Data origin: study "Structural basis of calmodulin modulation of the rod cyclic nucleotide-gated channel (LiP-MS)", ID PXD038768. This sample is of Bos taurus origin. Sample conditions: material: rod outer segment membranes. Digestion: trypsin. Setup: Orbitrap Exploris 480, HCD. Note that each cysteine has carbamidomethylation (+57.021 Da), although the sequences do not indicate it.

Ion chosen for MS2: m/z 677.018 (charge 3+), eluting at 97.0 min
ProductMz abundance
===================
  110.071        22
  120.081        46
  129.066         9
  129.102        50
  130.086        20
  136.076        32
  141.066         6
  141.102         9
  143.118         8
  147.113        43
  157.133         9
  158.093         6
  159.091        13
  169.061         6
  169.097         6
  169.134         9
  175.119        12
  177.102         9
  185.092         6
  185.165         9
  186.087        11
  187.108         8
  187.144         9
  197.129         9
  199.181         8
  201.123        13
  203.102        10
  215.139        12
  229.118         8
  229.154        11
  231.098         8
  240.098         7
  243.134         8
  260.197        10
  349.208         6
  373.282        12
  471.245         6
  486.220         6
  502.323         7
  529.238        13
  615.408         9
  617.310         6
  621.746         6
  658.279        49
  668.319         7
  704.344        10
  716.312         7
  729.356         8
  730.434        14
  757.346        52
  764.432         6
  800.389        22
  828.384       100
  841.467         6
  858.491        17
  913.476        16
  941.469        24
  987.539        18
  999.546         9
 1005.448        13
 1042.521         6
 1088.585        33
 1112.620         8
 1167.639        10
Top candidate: RQEDEVAITEQDLELIK (confidence 99%)
Backbone bonds with an ion: 13 of 16 | Taxon: Bos taurus | Neutral mass: 2028.032 Da | Order not fixed by the main ion series: R1-D4
Fragment annotation:
* 129.10 = y(1)-H2O+
* 130.09 = y(1)-NH3+
* 147.11 = y(1)+
* 187.14 = y(3)++
* 197.13 = internal IT-H2O
* 201.12 = internal EV-CO
* 203.10 = internal TE-CO
* 215.14 = internal IT
* 229.12 = internal EV
* 231.10 = internal TE
* 243.13 = internal LE
* 260.20 = y(2)+
* 373.28 = y(3)+
* 471.25 = internal DLEL
* 486.22 = internal EQDL
* 502.32 = y(4)+
* 529.24 = b(4)+
* 615.41 = y(5)+
* 658.28 = b(5)+
* 729.36 = a(6)+
* 730.43 = y(6)+
* 757.35 = b(6)+
* 800.39 = a(7)+
* 828.38 = b(7)+
* 841.47 = y(7)-NH3+
* 858.49 = y(7)+
* 913.48 = a(8)+
* 941.47 = b(8)+
* 987.54 = y(8)+
* 1042.52 = b(9)+
* 1088.59 = y(9)+